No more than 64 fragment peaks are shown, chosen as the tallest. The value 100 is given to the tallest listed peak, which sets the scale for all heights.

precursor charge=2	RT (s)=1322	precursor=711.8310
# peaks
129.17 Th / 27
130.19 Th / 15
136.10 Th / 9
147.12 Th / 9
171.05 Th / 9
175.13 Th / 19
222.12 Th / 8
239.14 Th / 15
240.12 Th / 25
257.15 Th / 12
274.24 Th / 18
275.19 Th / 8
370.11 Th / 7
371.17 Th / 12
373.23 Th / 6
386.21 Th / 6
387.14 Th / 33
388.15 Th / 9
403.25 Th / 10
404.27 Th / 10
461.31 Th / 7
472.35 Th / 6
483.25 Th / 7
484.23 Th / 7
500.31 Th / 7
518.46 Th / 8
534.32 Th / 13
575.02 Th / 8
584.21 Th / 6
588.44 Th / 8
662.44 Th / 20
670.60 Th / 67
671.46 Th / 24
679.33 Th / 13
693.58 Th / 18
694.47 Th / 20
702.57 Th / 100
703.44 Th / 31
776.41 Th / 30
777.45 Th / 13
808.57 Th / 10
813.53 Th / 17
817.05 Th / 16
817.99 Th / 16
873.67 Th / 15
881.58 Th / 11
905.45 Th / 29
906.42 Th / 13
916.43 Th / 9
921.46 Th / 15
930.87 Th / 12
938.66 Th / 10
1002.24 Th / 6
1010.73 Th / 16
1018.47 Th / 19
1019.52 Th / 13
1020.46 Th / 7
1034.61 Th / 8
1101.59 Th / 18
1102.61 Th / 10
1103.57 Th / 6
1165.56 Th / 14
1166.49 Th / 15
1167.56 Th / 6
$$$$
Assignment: QQM(ox)LENQMEVR at M+1
Estimated confidence: strong
Other candidates: EKEMQMELQEK, very weak
PTMs: oxidation on M3 | Chemical formula: C56H96N18O21S2 | Calculated monoisotopic mass: 1420.6439 Da | Neutral mass: 1421.647 Da (M+1 peak) | Residues the ladder does not order: none
Assigned peaks (top candidate): 175.13 [y1], 239.14 [b2-18], 240.12 [b2-17], 257.15 [b2], 274.24 [y2], 387.14 [b3-17], 388.15 [b3-17 13C], 403.25 [y3], 404.27 [b3], 500.31 [b4-17], 534.32 [y4], 662.44 [y5], 702.57 [parent-18^2+], 776.41 [y6], 777.45 [y6 13C], 905.45 [y7], 906.42 [y7 13C], 1018.47 [y8], 1165.56 [y9]

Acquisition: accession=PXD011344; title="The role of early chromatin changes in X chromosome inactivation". Biological source: Mus musculus. Sample details: strain: TX1072 female embryonic stem cell line or derived clone; material: embryonic stem cell nuclear extract; extract: anti-FLAG immunoprecipitation, on-bead digest. Peptides were produced with trypsin as the protease. For these measurements the instrument was Orbitrap Fusion and fragmentation was done by HCD. Fragment masses are of low resolution, good to about 0.5 m/z.